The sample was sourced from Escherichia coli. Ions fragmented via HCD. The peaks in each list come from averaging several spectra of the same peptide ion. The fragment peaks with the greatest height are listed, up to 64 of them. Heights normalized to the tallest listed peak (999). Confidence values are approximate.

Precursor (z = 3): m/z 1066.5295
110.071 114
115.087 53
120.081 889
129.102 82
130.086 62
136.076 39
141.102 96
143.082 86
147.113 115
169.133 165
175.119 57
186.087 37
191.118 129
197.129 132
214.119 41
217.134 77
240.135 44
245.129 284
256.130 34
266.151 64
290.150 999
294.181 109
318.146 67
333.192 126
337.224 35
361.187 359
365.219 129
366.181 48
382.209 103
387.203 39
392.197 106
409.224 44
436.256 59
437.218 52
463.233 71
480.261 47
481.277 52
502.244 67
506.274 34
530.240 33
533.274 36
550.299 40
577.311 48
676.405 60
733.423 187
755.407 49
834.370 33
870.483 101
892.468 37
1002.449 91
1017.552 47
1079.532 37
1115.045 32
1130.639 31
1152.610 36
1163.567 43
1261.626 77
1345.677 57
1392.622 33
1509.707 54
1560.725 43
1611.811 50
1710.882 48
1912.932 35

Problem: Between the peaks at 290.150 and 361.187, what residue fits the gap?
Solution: The distance between the peaks is 71.037, which fits the residue mass of alanine (A), 71.037.

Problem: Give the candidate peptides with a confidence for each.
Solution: AAFAFPAPVANVESDVGC(+57.02)LELFHGPTLAFK + a sodium ion in place of a proton (+21.982 Da) (site open) (prob. 0.99)

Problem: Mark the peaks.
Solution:
mz,ion
290.150,b3
120.081,immonium F
361.187,b4
245.129,FP internal
733.423,y7
169.133,PV-CO internal
197.129,PV internal
365.219,y3
333.192,a4
147.113,y1
110.071,immonium H
294.181,y2
382.209,PVAN internal
870.483,y8
143.082,b2
129.102,y1-H2O
217.134,FP-CO internal
463.233,FAFP internal
266.151,PAP internal
130.086,y1-NH3
676.405,y6
436.256,PAPVA internal
1345.677,y25²⁺
115.087,a2
437.218,AFAF internal
481.277,PVANV internal
1611.811,y14
366.181,FAF internal
1710.882,y15
1017.552,y9
1163.567,y21²⁺
214.119,NV internal
550.299,PAPVAN internal
387.203,AFPA internal
186.087,AN internal
1912.932,y17
256.130,GPT internal
1130.639,y10

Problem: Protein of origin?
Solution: Threonine synthase (thrC, P00934), residues 78 to 107.

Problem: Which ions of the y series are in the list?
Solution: y1, y2, y3, y6, y7, y8, y9, y10, y14, y15, y17, y21 and y25.